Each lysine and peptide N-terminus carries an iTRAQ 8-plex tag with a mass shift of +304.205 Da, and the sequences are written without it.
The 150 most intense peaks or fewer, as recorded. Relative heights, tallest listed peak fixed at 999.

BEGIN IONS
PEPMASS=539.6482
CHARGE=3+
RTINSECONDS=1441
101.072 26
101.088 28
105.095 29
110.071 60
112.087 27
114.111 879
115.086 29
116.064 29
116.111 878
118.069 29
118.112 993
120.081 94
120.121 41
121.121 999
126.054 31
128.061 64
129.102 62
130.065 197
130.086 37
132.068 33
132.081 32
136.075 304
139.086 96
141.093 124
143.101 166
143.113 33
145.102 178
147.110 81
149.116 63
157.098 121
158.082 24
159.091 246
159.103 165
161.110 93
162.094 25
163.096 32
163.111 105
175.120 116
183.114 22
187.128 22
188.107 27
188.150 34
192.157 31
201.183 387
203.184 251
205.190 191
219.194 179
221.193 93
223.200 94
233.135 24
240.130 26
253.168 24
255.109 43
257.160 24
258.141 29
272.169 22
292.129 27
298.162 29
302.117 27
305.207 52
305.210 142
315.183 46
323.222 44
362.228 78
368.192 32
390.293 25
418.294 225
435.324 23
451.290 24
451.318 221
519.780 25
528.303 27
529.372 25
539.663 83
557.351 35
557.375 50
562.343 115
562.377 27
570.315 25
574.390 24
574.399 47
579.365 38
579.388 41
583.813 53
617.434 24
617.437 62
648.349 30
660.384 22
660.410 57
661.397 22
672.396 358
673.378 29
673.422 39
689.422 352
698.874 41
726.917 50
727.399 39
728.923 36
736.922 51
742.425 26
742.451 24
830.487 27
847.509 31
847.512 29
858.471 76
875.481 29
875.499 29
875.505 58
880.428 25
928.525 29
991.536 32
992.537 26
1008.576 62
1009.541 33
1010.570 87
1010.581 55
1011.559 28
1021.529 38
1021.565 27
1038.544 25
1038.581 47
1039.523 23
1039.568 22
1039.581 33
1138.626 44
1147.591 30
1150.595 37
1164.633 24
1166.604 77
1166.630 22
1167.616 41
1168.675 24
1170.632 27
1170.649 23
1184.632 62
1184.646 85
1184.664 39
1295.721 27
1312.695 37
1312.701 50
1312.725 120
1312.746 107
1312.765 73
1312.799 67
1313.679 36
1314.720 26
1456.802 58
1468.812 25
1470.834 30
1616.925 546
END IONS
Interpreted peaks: 451.32 y1, 579.39 y2, 742.45 y3, 928.53 y4, 418.29 b1, 574.40 b2, 689.42 b3, 875.51 b4, 1038.58 b5, 519.78 b5++, 1166.60 b6, 583.81 b6++, 562.34 y2-NH3, 557.38 b2-NH3, 672.40 b3-NH3, 858.47 b4-NH3, 1021.53 b5-NH3, 847.51 a4, 1010.57 a5, 1138.63 a6, 101.07 imm(Q), 112.09 imm(R-NH3), 136.08 imm(Y), 159.09 imm(W), 305.21 whole tag, 114.11 tag reporter, 116.11 tag reporter, 118.11 tag reporter, 120.12 tag reporter, 121.12 tag reporter, 1039.58 b5 13C, 1167.62 b6 13C
Rank 1: IRDWYQK
P(correct): 98%
Not ruled out: none found
Formula: C61[13C]14H117N19[15N]2O18
Monoisotopic mass: 1615.9296 Da
Precursor error: -4.2 ppm
Share of listed intensity explained: 49%
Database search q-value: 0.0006

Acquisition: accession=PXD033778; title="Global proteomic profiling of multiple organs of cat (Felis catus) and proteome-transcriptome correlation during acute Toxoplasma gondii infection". This sample is of Felis catus origin. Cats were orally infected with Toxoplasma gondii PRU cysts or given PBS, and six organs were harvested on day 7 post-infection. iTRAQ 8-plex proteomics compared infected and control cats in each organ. Digested with trypsin. Acquisition instrument: TripleTOF 5600.